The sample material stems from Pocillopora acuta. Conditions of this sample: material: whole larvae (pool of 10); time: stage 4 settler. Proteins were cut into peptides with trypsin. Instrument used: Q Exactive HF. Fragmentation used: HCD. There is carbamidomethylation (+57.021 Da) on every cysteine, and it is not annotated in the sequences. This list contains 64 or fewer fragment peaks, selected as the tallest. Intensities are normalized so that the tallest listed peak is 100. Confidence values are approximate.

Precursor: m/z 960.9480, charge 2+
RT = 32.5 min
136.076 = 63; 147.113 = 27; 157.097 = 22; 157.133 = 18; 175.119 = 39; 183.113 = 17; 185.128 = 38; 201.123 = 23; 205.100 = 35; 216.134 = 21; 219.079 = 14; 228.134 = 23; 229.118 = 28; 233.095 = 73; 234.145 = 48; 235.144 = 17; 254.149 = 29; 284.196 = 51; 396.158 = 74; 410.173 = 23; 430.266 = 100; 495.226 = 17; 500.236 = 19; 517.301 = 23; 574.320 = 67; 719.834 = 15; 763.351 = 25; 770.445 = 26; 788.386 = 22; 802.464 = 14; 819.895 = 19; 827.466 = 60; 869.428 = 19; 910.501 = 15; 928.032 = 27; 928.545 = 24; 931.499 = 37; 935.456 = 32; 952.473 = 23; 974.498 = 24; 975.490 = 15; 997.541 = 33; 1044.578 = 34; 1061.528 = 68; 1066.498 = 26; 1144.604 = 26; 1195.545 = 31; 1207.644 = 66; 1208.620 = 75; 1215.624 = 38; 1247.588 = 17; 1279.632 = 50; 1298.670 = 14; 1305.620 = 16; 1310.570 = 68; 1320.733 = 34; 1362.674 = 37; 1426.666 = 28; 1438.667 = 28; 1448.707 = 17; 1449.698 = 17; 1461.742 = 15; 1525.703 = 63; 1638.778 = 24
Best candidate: TMYVM[Oxidation]AFSM[Oxidation]GPVGSPVSK
Reliability: 99%
Could also be: none
Modified residues: oxidation on M5 and oxidation on M9 | Elemental formula: C84H133N19O26S3 | Calculated mass: 1919.8831 Da | Precursor error: -0.9 ppm | Intensity explained: 46% | Cleavages seen: 13 of 17 | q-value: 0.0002 | Observed mass: 1919.881 Da | Residues the ladder does not order: T1-M2, A6-F7, P11-V12, P15-V16
Assignments: 136.076 Y immonium | 147.113 y1+ | 157.097 int. VG | 205.100 a2+ | 216.134 y2-H2O+ | 219.079 int. M[Oxidation]A | 233.095 b2+ | 234.145 y2+ | 254.149 int. GPV | 396.158 b3+ | 410.173 int. YVM[Oxidation] | 430.266 y4+ | 495.226 b4+ | 517.301 y5+ | 574.320 y6+ | 770.445 y8+ | 827.466 y9+ | 910.501 y10-CH4SO+ | 974.498 y10+ | 1061.528 y11+ | 1144.604 y12-CH4SO+ | 1279.632 y13+ | 1362.674 y14-CH4SO+ | 1426.666 y14+ | 1461.742 y15-CH4SO+